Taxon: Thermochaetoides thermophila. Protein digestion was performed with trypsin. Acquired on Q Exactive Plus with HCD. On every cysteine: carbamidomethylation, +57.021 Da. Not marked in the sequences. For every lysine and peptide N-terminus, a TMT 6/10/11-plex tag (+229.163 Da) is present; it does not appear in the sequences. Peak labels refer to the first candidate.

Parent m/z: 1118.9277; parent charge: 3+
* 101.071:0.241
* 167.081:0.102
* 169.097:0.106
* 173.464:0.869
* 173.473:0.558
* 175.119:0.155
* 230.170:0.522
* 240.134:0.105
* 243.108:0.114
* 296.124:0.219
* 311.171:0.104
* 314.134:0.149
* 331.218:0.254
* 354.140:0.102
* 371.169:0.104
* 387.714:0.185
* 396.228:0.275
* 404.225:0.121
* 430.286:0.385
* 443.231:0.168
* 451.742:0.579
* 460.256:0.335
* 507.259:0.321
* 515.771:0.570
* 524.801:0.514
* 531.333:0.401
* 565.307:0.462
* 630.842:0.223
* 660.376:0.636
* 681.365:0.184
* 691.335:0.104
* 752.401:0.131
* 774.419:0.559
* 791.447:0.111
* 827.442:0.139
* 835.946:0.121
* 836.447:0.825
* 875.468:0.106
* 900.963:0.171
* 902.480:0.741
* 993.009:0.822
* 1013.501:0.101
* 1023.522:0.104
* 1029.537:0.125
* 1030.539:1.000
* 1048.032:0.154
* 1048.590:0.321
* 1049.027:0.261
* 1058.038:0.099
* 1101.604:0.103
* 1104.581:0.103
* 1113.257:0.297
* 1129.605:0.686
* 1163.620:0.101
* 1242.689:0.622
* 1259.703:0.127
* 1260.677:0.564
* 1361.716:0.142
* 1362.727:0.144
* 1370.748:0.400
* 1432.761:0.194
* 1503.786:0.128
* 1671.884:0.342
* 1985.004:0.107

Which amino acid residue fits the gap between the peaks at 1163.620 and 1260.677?
gap=97.057; residue=proline (P); residue mass=97.053

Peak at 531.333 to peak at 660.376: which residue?
The observed gap, 129.043, agrees with the residue mass of glutamate (E), 129.043.

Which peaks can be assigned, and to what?
175.12 → y1
404.23 → y3
691.34 → y6
1048.59 → y7
524.80 → y7(2+)
1163.62 → y8
1260.68 → y9
630.84 → y9(2+)
1361.72 → y10
681.37 → y10(2+)
1432.76 → y11
1503.79 → y12
752.40 → y12(2+)
1671.88 → y14
836.45 → y14(2+)
900.96 → y15(2+)
1985.00 → y17
993.01 → y17(2+)
331.22 → b1
430.29 → b2
531.33 → b3
660.38 → b4
774.42 → b5
902.48 → b6
1030.54 → b7
1129.61 → b8
1242.69 → b9
1370.75 → b10
827.44 → y14-H2O(2+)
1048.03 → y18-H2O(2+)
1104.58 → y19-H2O(2+)
1013.50 → b7-NH3
1101.60 → a8
169.10 → int PA
240.13 → int PAA
243.11 → int NQ
296.12 → int PSE-H2O
311.17 → int PAAA
314.13 → int PSE
371.17 → int NQQ
101.07 → imm(Q)
230.17 → tag ion
1362.73 → y10 iso1

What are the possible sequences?
TVTENQQVLQPSEPAAATPDKTGEQTR
How sure: secure, 99%
Close rivals: -

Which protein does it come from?
Thymidylate synthase (CTHT_0019530, G0S337, Chaetomium thermophilum), residues 2 to 28.

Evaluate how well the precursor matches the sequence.
That is an error of +4.3 ppm, since the calculated m/z is 1118.9229.

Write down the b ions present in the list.
b1, b2, b3, b4, b5, b6, b7, b8, b9 and b10.